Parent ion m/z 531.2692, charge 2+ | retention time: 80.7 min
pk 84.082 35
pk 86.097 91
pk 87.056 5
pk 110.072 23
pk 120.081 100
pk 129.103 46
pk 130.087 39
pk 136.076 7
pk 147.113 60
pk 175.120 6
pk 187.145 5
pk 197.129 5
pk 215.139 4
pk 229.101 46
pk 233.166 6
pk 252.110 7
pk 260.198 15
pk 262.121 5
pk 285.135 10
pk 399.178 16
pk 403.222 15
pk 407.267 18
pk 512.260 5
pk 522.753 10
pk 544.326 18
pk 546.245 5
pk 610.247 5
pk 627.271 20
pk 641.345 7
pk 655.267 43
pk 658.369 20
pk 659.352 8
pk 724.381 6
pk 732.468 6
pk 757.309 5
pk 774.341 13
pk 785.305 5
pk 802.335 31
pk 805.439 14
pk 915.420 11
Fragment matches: 147.113 (y1 +K) | 260.198 (y2 +L) | 407.267 (y3 +F) | 544.326 (y4 +H) | 658.369 (y5 +N) | 805.439 (y6 +F) | 403.222 (y6²⁺) | 655.267 (b5) | 802.335 (b6 +F) | 915.420 (b7 +L) | 129.103 (y1-H2O) | 130.087 (y1-NH3) | 641.345 (y5-NH3) | 785.305 (b6-NH3) | 229.101 (a2) | 627.271 (a5) | 774.341 (a6) | 522.753 (p-NH3²⁺) | 252.110 (int. NH) | 262.121 (int. FN) | 285.135 (int. HF) | 399.178 (int. FNH) | 512.260 (int. LFNH) | 546.245 (int. FNHF) | 84.082 (K-NH3 immonium) | 86.097 (L/I immonium) | 87.056 (N immonium) | 110.072 (H immonium) | 120.081 (F immonium)
Proposed sequence: C[+39.9949]LFNHFLK
Assignment confidence: 0.75
Also possible: something else, 0.25
Observed mass: 1060.524 Da

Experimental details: Sample from Homo sapiens. Conditions of this sample: strain: HEK293T; material: cells; genotype: overexpression of Flag-tagged human RIPK1; treatment: anti-Flag pull-down of Flag-RIPK1; extract: anti-Flag immunoprecipitate, in-gel tryptic digest. Digested with trypsin. Fragmentation by HCD; spectra measured on Orbitrap Fusion.